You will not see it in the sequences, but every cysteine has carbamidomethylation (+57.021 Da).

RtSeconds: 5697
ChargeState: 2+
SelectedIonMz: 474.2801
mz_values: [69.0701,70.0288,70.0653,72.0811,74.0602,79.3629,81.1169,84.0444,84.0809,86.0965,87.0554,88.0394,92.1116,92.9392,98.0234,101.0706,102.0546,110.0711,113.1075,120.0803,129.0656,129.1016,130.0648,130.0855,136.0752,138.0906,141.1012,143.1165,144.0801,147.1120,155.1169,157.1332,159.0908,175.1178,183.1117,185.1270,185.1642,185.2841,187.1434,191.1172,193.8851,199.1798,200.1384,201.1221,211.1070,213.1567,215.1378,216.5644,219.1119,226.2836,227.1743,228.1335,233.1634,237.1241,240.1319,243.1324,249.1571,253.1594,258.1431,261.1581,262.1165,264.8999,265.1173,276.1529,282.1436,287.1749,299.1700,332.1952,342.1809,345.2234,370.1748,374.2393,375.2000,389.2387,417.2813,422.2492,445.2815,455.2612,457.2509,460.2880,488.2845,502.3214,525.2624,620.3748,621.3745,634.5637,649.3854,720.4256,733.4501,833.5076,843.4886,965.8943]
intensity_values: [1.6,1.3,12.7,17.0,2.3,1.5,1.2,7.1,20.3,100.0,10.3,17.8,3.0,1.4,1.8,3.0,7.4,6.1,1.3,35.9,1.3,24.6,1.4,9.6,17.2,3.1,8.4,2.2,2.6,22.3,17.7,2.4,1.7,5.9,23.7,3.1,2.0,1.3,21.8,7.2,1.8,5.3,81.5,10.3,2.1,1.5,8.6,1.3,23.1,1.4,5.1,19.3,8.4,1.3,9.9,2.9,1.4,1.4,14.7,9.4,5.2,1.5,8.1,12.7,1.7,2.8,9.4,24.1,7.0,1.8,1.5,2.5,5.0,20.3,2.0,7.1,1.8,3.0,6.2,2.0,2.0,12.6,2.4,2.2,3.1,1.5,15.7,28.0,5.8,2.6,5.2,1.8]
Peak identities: y1 at 147.1120, y2 at 276.1529, y3 at 389.2387, y4 at 502.3214, y5 at 649.3854, y6 at 720.4256, y7 at 833.5076, b2 at 228.1335, b3 at 299.1700, y1-H2O at 129.1016, y1-NH3 at 130.0855, y2-H2O at 258.1431, b2-NH3 at 211.1070, b3-NH3 at 282.1436, a1 at 87.0554, a2 at 200.1384, internal LA-CO at 157.1332, internal LA at 185.1270, internal AF-CO at 191.1172, internal LL-CO at 199.1798, internal LE-CO at 215.1378, internal AF at 219.1119, internal LL at 227.1743, internal FL-CO at 233.1634, internal LE at 243.1324, internal FL at 261.1581, internal LAF at 332.1952, internal FLL at 374.2393, internal LAFL at 445.2815, E-H2O immonium at 84.0444, K-NH3 immonium at 84.0809, L/I immonium at 86.0965, E immonium at 102.0546, F immonium at 120.0803
Peptide call: NLAFLLEK, confident, 99%
Chemical formula: C45H74N10O12
Intensity explained: 66%
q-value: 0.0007
From protein: Exocyst complex component 8 (MEDL_68704, A0A8S3VSA2)
Location: 122-129
Organism: Mytilus edulis
Order not fixed by the main ion series: none

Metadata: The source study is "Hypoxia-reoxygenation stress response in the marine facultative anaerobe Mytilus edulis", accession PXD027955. The sample was sourced from Mytilus edulis. The sample: material: digestive gland mitochondria; extract: phosphoprotein enrichment; treatment: hypoxia-reoxygenation (10 min anoxia, 15 min reoxygenation). The protein sample was treated with trypsin for digestion. Instrument of acquisition: Q Exactive.